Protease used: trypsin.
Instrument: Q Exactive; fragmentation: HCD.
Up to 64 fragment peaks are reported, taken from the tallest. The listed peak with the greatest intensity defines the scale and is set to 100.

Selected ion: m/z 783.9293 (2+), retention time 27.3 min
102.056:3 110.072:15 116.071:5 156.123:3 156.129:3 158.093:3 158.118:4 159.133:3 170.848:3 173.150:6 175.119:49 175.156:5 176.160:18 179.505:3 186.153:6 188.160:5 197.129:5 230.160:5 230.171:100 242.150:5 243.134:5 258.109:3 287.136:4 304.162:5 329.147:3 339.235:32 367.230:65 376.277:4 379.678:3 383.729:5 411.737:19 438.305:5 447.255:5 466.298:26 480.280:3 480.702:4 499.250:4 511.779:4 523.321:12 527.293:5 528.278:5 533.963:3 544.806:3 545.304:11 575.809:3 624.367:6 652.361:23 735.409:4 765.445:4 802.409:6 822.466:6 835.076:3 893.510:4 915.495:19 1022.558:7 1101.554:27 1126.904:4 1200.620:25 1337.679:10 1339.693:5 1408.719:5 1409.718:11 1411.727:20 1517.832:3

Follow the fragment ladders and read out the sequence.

Charge 2+ and m/z 783.9293 put the neutral mass of the precursor at 1565.844 Da.

y ladder, starting at 19.018 for water plus a proton, read from the C-terminus:
y1 175.119: +156.101 = R
y2 304.162: +129.043 = E
y4 545.304: +241.142 = perhaps L/I + Q (order unknown)
y? 802.409: +257.105 = perhaps A + W, or E + Q (order unknown)
y? 915.495: +113.086 = L/I
y? 1101.554: +186.059 = perhaps A + D, or E + G (order unknown)
y? 1200.620: +99.066 = V
Delta (MH+ - last y): 366.23 = H with the terminal +229.16

b series (read from the N-terminus; start 1.007, a proton):
b1 367.230: +366.223 = H with the terminal +229.16
b2 466.298: +99.068 = V
b3 523.321: +57.023 = G
b4 652.361: +129.040 = E
b5 765.445: +113.084 = L/I
b6 822.466: +57.021 = G
b7 893.510: +71.044 = A
b8 1022.558: +129.048 = E

That gives (tmt)-HVGELGAE<gap 241.142>ER; these steps do not settle the rest. I and L are not distinguished.

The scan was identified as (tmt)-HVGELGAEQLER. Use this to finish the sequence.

QL weighs 241.143, for the gap of 241.142.
The peptide's calculated mass is 1565.836 Da.

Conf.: 99%
Fragment ions: {"imm E": 102.056, "imm H": 110.072, "y1-17": 158.093, "y1": 175.119, "cleaved tag": 230.171, "int. QL": 242.150, "int. EL": 243.134, "int. EQ": 258.109, "y2-17": 287.136, "y2": 304.162, "int. AEQ": 329.147, "a1": 339.235, "b1": 367.230, "b6^2+": 411.737, "a2": 438.305, "b7^2+": 447.255, "b2": 466.298, "b8^2+": 511.779, "b3": 523.321, "y4-18": 527.293, "y4-17": 528.278, "y4": 545.304, "b9^2+": 575.809, "a4": 624.367, "b4": 652.361, "b5": 765.445, "y7": 802.409, "b6": 822.466, "b7": 893.510, "y8": 915.495, "b8": 1022.558, "y10": 1101.554, "y11": 1200.620}